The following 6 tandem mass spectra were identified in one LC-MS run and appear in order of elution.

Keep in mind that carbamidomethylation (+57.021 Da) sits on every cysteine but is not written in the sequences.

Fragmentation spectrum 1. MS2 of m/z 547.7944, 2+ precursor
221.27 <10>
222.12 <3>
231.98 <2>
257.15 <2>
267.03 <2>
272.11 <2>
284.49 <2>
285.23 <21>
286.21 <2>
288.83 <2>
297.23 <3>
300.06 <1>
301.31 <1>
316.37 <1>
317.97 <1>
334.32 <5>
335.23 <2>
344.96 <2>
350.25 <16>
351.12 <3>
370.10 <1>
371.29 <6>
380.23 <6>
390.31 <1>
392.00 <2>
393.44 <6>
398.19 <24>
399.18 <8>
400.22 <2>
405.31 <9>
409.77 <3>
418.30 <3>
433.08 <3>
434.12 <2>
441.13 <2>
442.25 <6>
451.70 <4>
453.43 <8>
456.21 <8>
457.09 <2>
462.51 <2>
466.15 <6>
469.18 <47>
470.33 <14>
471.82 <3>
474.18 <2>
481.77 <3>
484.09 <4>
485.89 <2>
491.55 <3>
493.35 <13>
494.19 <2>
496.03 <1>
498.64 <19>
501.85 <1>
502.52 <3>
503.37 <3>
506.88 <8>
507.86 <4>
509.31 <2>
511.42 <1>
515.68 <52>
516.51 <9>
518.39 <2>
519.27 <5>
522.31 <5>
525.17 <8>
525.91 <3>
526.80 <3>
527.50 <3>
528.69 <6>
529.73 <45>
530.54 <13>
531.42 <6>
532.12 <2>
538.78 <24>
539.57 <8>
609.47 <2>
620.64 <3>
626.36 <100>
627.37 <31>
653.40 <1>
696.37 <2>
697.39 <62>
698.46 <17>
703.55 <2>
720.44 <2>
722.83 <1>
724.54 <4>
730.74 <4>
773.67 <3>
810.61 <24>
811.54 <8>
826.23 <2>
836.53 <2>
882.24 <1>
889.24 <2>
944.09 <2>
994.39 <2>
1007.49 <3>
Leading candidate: M[Oxidation]HLAPSAPVR
Confidence: 99%
Modifications: oxidation on M1
Error: +3.6 ppm
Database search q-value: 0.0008
From protein: Uncharacterized protein (Tb03.48K5.840, Q582N1)
Residues: 327-336
Fragment matches: 371.29 = y3; 442.25 = y4; 626.36 = y6; 697.39 = y7; 810.61 = y8; 285.23 = b2; 398.19 = b3; 469.18 = b4; 267.03 = b2-H2O; 380.23 = b3-H2O; 696.37 = a7; 538.78 = precursor-H2O 2+; 399.18 = b3 13C; 470.33 = b4 13C; 627.37 = y6 13C; 698.46 = y7 13C; 811.54 = y8 13C

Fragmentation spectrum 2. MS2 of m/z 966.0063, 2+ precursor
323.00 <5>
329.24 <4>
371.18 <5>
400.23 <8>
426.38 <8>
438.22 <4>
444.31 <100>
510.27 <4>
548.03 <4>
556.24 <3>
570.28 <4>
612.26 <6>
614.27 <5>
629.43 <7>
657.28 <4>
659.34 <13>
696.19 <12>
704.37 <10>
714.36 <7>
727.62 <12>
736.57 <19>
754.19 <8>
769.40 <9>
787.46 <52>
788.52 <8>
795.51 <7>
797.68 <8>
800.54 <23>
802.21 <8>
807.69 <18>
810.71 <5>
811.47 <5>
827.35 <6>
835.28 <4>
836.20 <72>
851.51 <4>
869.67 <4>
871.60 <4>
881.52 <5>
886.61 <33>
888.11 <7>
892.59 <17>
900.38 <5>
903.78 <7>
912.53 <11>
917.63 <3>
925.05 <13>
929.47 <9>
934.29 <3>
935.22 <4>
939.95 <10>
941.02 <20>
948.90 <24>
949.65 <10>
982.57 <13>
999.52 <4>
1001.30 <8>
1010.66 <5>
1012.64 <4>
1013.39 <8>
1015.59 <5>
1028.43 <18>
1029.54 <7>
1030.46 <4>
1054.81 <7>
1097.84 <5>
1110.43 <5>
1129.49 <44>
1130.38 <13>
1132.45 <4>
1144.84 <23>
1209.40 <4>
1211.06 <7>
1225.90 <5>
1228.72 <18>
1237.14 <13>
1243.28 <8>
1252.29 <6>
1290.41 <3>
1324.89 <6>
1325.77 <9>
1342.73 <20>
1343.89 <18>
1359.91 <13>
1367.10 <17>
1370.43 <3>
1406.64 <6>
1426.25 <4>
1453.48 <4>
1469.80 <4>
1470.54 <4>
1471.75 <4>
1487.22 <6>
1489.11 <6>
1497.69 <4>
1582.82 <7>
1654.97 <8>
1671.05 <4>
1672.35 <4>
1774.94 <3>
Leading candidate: LFAEQNVNEVQSKPTAR
Confidence: 99%
Modifications: none
Error: +3.7 ppm
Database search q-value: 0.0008
From protein: Zinc finger, MYND-type containing 10 (Tb11.01.0320, Q384J6)
Residues: 146-162
Fragment matches: 444.31 = y4; 659.34 = y6; 787.46 = y7; 886.61 = y8; 1015.59 = y9; 1129.49 = y10; 1228.72 = y11; 1342.73 = y12; 800.54 = y14 2+; 1671.05 = y15; 836.20 = y15 2+; 1144.84 = b10; 1359.91 = b12; 329.24 = y3-H2O; 426.38 = y4-H2O; 769.40 = y7-H2O; 1324.89 = y12-H2O; 1325.77 = y12-NH3; 1582.82 = y14-NH3; 1028.43 = b9-NH3; 1469.80 = b13-H2O; 788.52 = y7 13C; 1029.54 = b9-NH3 13C; 1130.38 = y10 13C; 1343.89 = y12 13C

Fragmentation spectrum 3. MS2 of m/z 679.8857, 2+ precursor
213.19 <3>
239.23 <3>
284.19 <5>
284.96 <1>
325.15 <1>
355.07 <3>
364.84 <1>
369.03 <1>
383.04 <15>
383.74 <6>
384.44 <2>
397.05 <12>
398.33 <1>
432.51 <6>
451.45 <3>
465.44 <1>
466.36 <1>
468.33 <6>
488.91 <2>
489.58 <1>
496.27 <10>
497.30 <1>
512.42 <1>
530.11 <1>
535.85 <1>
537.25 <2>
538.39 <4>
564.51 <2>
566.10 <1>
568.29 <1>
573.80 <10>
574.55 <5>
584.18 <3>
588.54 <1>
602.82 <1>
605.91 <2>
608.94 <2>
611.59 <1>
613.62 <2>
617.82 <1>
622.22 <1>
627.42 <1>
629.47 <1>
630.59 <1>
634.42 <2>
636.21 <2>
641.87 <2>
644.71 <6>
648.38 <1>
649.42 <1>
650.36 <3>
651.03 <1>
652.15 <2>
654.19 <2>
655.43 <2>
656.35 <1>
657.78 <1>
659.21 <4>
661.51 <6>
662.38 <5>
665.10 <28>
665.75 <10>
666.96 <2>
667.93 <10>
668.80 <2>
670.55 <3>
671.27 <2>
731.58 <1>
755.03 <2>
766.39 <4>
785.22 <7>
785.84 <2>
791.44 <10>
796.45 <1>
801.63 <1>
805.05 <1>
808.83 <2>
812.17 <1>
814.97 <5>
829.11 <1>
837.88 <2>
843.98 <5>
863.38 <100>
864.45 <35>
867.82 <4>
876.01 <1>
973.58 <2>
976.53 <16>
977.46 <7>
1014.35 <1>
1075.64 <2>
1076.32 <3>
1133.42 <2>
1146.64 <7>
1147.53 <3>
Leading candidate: VIAVIPHYGYAR
Confidence: 99%
Modifications: none
Error: +4.6 ppm
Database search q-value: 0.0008
From protein: ribose-phosphate diphosphokinase (Tb10.6k15.0970, Q38A32)
Residues: 105-116
Fragment matches: 766.39 = y6; 383.74 = y6 2+; 863.38 = y7; 976.53 = y8; 488.91 = y8 2+; 538.39 = y9 2+; 1146.64 = y10; 573.80 = y10 2+; 213.19 = b2; 284.19 = b3; 496.27 = b5; 468.33 = a5; 497.30 = b5 13C; 864.45 = y7 13C; 977.46 = y8 13C; 1147.53 = y10 13C

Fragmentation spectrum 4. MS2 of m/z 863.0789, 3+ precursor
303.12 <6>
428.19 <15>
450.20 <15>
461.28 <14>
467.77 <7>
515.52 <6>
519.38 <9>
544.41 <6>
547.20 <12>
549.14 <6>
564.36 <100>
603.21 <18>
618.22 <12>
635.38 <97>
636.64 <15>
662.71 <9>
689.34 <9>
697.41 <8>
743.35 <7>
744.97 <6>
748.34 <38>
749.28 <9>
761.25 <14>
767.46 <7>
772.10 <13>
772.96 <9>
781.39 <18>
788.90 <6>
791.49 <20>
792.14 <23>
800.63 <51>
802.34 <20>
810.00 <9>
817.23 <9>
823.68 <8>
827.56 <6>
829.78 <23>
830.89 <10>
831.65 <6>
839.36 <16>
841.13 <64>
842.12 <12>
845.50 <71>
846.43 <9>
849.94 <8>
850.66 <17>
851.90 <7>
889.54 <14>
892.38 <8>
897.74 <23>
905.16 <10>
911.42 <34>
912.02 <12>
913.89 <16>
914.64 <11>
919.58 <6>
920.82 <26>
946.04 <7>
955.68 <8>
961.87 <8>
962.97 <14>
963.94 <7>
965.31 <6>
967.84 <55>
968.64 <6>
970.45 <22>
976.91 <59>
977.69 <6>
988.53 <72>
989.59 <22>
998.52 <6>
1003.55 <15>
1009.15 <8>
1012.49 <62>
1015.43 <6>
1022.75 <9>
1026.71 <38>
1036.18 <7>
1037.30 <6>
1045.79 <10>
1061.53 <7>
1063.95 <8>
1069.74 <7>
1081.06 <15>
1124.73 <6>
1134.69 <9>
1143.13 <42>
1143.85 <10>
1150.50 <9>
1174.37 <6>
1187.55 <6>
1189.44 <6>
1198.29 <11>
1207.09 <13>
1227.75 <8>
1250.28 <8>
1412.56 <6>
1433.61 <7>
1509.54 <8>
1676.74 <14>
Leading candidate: LGASVSM[Oxidation]VGAVGTDGDGADYIANFQR
Confidence: 99%
Modifications: oxidation on M7
Error: +5.0 ppm
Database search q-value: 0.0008
From protein: Ribokinase (Tb11.03.0090, Q387E8)
Residues: 65-90
Fragment matches: 303.12 = y2; 450.20 = y3; 564.36 = y4; 635.38 = y5; 748.34 = y6; 911.42 = y7; 1026.71 = y8; 772.10 = y14 2+; 800.63 = y15 2+; 849.94 = y16 2+; 913.89 = y18 2+; 428.19 = b5; 761.25 = b8; 889.54 = b10; 988.53 = b11; 1433.61 = b16; 781.39 = b18 2+; 1676.74 = b19; 839.36 = b19 2+; 920.82 = b20 2+; 976.91 = b21 2+; 1012.49 = b22 2+; 1069.74 = b23 2+; 1143.13 = b24 2+; 1207.09 = b25 2+; 547.20 = y4-NH3; 791.49 = y15-H2O 2+; 841.13 = y16-H2O 2+; 905.16 = y18-H2O 2+; 743.35 = b8-H2O; 970.45 = b11-H2O; 967.84 = b21-H2O 2+; 1003.55 = b22-H2O 2+; 1198.29 = b25-H2O 2+; 749.28 = y6 13C; 989.59 = b11 13C

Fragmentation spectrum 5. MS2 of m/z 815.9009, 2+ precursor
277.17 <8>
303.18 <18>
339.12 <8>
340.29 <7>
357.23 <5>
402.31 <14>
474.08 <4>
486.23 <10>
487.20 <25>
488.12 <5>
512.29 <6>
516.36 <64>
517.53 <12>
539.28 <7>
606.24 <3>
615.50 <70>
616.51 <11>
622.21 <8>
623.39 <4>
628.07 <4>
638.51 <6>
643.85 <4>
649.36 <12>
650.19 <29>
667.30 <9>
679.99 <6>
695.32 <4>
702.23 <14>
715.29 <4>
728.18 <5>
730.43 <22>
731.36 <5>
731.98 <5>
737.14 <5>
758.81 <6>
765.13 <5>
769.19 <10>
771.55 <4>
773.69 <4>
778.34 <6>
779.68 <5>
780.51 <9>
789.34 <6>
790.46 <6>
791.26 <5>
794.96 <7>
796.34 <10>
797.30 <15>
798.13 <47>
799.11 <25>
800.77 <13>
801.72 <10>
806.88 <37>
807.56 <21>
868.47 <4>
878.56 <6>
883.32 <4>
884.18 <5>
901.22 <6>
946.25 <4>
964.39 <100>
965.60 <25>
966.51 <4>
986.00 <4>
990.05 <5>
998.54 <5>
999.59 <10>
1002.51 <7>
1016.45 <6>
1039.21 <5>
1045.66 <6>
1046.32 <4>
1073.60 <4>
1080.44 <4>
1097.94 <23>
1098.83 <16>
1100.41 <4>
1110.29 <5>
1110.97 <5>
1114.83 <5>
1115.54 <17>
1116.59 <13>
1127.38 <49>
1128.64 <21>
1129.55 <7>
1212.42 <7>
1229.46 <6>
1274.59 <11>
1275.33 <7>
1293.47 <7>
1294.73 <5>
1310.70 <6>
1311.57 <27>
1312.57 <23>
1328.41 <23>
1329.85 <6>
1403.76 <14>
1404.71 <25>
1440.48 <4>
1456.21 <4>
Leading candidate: QVEFYFSDVNVQR
Confidence: 99%
Modifications: none
Error: +5.2 ppm
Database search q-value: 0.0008
From protein: La protein (Tb10.70.5360, Q38C07)
Residues: 14-26
Fragment matches: 303.18 = y2; 402.31 = y3; 516.36 = y4; 615.50 = y5; 730.43 = y6; 964.39 = y8; 1127.38 = y9; 1274.59 = y10; 1403.76 = y11; 357.23 = b3; 667.30 = b5; 1016.45 = b8; 1115.54 = b9; 339.12 = b3-H2O; 486.23 = b4-H2O; 487.20 = b4-NH3; 649.36 = b5-H2O; 650.19 = b5-NH3; 796.34 = b6-H2O; 797.30 = b6-NH3; 998.54 = b8-H2O; 1310.70 = b11-H2O; 1311.57 = b11-NH3; 806.88 = precursor-H2O 2+; 488.12 = b4-NH3 13C; 517.53 = y4 13C; 616.51 = y5 13C; 731.36 = y6 13C; 1116.59 = b9 13C; 1312.57 = b11-NH3 13C

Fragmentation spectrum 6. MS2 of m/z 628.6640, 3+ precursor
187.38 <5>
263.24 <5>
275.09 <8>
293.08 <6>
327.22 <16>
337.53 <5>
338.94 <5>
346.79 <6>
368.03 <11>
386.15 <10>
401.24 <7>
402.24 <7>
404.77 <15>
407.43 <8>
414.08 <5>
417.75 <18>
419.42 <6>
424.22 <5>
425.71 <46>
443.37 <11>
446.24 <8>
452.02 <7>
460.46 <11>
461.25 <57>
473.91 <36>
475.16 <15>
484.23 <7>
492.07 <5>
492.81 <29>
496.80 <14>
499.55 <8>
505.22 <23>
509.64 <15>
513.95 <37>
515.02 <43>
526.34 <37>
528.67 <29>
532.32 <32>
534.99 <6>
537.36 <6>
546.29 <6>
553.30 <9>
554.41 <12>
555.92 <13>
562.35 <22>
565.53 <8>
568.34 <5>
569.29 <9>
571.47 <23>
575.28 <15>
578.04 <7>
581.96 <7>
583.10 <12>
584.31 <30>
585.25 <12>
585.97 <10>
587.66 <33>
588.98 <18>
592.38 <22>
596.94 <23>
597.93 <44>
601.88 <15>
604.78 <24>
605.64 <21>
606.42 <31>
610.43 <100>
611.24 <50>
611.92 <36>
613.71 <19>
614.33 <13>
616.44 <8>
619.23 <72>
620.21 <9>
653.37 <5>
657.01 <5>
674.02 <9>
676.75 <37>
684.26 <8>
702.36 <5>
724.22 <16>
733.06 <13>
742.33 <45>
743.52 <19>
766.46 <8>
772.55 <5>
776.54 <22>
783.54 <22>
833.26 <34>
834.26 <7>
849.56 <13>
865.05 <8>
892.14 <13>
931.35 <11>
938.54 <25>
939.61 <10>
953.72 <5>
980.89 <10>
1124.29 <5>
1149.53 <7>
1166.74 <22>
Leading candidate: [Acetyl]-M[Oxidation]NHTSIPVIDVSPLFR
Confidence: 85%
Modifications: acetylation on the N-terminus and oxidation on M1
Error: +4.8 ppm
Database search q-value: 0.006
From protein: Iron/ascorbate oxidoreductase family protein, putative (Tb07.30D13.200, Q57TY7)
Residues: 1-16
Fragment matches: 532.32 = y4; 619.23 = y5; 833.26 = y7; 473.91 = y8 2+; 742.33 = b6; 938.54 = b8; 526.34 = b9 2+; 1166.74 = b10; 676.75 = b12 2+; 424.22 = b3-NH3; 724.22 = b6-H2O; 1149.53 = b10-NH3; 620.21 = y5 13C; 743.52 = b6 13C; 834.26 = y7 13C; 939.61 = b8 13C

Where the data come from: Taxonomy: Trypanosoma brucei. The study examines whether the Trypanosoma brucei zinc-finger protein UMSBP2 acts as a chromatin remodeler. Proteins binding UMSBP2 were captured from cell lysate on an affinity column carrying UMSBP2, eluted with high salt, separated by SDS-PAGE, and gel bands were identified by LC-MS/MS. Sample conditions: material: cell lysate; treatment: affinity pull-down with TbUMSBP2 bait; extract: high-salt eluate, SDS-PAGE gel band, tryptic digest. Peptides were produced with trypsin as the protease. These are CID spectra acquired on LTQ Orbitrap. Fragments were measured at unit resolution, so match them within 0.5 m/z.